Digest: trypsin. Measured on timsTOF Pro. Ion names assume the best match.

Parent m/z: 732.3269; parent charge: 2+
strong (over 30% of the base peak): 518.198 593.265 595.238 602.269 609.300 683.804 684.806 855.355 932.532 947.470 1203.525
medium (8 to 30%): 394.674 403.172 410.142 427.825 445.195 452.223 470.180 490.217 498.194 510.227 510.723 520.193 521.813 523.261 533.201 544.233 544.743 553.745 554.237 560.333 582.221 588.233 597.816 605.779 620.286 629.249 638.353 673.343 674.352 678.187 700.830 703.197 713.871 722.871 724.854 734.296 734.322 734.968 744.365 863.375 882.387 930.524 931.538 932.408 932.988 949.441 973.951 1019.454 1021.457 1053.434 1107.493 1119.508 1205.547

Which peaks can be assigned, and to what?
y5 609.300
y8 882.387
y9 1019.454
y9(2+) 510.227
y10(2+) 553.745
y11 1203.525
y11(2+) 602.269
y12(2+) 683.804
b4 445.195
b8 855.355
y10-18(2+) 544.743
y11-18(2+) 593.265
int. PSHSAD 595.238

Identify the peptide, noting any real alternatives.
{"PYPSHSADPYMAK": "99%"}